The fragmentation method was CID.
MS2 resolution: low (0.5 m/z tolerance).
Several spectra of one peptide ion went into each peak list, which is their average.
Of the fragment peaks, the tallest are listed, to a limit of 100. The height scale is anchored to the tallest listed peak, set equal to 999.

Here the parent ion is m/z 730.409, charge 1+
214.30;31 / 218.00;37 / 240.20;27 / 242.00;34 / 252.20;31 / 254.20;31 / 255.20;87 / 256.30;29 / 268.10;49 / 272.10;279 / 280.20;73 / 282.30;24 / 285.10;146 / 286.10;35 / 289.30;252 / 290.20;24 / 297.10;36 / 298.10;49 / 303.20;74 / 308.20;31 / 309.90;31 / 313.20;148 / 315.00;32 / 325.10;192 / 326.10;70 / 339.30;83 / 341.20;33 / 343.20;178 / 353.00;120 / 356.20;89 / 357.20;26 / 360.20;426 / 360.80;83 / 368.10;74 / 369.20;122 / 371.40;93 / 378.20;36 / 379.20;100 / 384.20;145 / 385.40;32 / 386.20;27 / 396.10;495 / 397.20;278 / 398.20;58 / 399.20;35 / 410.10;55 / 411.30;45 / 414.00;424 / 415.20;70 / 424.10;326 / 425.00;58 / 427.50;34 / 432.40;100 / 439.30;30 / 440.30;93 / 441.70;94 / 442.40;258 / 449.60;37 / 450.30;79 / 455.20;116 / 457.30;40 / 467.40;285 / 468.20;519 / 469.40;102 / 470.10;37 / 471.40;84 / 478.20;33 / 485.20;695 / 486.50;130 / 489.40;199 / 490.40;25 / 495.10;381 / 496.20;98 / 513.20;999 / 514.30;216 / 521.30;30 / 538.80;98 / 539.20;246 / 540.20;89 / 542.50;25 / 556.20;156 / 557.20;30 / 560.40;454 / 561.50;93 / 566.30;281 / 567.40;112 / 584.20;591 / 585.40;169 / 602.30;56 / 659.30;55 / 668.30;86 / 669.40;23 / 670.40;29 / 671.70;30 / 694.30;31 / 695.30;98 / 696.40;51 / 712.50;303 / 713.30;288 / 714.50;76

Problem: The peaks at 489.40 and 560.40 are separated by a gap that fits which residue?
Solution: The match is alanine (A): gap 71.00, residue mass 71.04.

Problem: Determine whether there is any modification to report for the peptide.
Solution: No, there is none to report.

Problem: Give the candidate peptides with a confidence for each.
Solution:
- AVAEAAAK - high, 99%

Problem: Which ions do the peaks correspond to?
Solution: y3 = 289.30 | y4 = 360.20 | y5 = 489.40 | y6 = 560.40 | b4 = 371.40 | b5 = 442.40 | b6 = 513.20 | b7 = 584.20 | y5-H2O = 471.40 | b7-H2O = 566.30 | a6 = 485.20 | p-H2O = 712.50 | y5 iso1 = 490.40 | b6 iso1 = 514.30 | y6 iso1 = 561.50 | b7-H2O iso1 = 567.40

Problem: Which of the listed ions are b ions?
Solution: b4, b5, b6 and b7.